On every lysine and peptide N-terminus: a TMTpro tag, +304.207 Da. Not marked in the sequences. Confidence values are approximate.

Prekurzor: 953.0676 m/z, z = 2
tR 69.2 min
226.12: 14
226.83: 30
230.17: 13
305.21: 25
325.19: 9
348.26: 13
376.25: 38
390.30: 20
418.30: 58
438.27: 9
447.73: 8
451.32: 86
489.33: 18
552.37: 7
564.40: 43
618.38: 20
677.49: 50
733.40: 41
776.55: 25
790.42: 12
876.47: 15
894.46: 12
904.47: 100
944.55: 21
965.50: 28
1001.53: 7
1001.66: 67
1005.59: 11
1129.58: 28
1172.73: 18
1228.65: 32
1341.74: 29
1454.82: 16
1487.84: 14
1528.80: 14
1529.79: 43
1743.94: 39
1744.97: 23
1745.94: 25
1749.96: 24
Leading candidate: IAEDGNPQVLIK (99%)
PTMs: only the fixed ones
Elemental formula: C73[13C]14H147N17[15N]4O25
Error: -1.1 ppm
Explained intensity: 70%
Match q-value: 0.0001
Neutral mass: 1904.121 Da
Order not shown by the fragments: P7-Q8
Identified fragments:
ion	m/z
int PQ	226.12
cleaved tag	305.21
int PQV	325.19
a1	390.30
b1	418.30
int PQVL	438.27
y1	451.32
b2	489.33
y2	564.40
b3	618.38
y3	677.49
b4	733.40
y4	776.55
b5	790.42
a6	876.47
b6	904.47
parent-NH3++	944.55
y6	1001.66
b8	1129.58
y8	1172.73
b9	1228.65
b10	1341.74
b11	1454.82
y11	1487.84

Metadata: Digested with trypsin. Which instrument? Orbitrap Fusion Lumos.